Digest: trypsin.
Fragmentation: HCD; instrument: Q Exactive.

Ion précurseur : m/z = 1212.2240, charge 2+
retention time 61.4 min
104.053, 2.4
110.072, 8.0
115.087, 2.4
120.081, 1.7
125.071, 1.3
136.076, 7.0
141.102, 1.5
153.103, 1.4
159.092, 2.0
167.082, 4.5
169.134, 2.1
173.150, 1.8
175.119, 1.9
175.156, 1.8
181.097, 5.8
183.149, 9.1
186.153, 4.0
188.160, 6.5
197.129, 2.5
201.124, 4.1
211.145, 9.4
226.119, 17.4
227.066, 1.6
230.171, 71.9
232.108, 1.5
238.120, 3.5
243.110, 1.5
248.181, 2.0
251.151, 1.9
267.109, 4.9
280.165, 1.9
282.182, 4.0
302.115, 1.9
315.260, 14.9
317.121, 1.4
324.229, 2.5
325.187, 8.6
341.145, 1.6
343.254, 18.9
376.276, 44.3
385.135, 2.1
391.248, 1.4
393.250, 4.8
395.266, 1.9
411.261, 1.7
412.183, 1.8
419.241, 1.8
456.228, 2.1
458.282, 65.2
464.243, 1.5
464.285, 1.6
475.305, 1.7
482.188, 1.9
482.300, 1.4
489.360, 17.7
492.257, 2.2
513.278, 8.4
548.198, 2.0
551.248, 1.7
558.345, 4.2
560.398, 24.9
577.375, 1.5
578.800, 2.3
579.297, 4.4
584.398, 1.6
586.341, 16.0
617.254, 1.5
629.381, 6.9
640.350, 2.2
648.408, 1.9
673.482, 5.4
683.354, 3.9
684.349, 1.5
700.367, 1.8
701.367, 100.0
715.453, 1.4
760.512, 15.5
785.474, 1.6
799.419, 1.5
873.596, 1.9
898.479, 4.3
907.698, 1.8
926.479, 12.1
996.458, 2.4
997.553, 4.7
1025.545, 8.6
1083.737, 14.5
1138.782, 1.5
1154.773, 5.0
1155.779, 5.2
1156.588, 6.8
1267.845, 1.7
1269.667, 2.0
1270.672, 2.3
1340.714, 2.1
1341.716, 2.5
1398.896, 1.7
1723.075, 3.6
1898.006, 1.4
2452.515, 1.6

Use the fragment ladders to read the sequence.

The 2+ precursor ion, m/z 1212.2240, has neutral mass 2422.433 Da.

Here is the y series, read from the C-terminus and starting from water plus a proton (19.018):
y1 376.276: +357.258 = K(+229.16)
y2 489.360: +113.084 = L/I
y3 560.398: +71.038 = A
y4 673.482: +113.084 = L/I
y5 760.512: +87.030 = S
y6 873.596: +113.084 = L/I
y8 1083.737: +210.141 = a gap that fits L/I + P (order open)
y9 1154.773: +71.036 = A
y10 1267.845: +113.072 = L/I
y11 1398.896: +131.051 = M
y ion 1723.075: +324.179 = a stretch that the mass alone does not identify
From the last y ion up to MH+: 700.37 = a stretch that the mass alone does not identify

With a proton (1.007) as the starting point, the b ladder from the N-terminus reads:
b1 343.254: +342.247 = L/I with the terminal +229.16
b2 458.282: +115.028 = possibly D
b3 586.341: +128.059 = Q
b4 701.367: +115.026 = D
b6 926.479: +225.112 = a gap that fits P + Q (order open)
b7 1025.545: +99.066 = V
b8 1156.588: +131.043 = M
b9 1269.667: +113.079 = L/I
b10 1340.714: +71.047 = A

Combined: (tmt)-L[115.028 Da]QD[225.112 Da]VMLA[210.141 Da]LSLALK(tmt). These steps give only the mass of each gap. L is written for L/I.

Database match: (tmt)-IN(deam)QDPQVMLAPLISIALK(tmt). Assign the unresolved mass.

115.028 = N(deam) (calculated 115.027)
225.112 = PQ (calculated 225.111)
210.141 = PL (calculated 210.137)
The peptide's calculated mass is 2422.427 Da.

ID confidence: 99%
Labelled peaks: 376.276 y1, 489.360 y2, 560.398 y3, 673.482 y4, 760.512 y5, 873.596 y6, 1083.737 y8, 1154.773 y9, 1267.845 y10, 1398.896 y11, 1723.075 y14, 343.254 b1, 458.282 b2, 586.341 b3, 701.367 b4, 926.479 b6, 1025.545 b7, 1156.588 b8, 1269.667 b9, 1340.714 b10, 683.354 b4-H2O, 315.260 a1, 558.345 a3, 898.479 a6, 997.553 a7, 183.149 internal PL-CO, 201.124 internal IS, 211.145 internal PL, 226.119 internal PQ, 282.182 internal LAP, 324.229 internal PLI, 325.187 internal PQV, 341.145 internal QDP, 395.266 internal LAPL, 411.261 internal PLIS, 456.228 internal PQVM, 640.350 internal PQVMLA, 104.053 imm. M, 230.171 intact tag, 1155.779 y9 M+1, 1270.672 b9 M+1, 1341.716 b10 M+1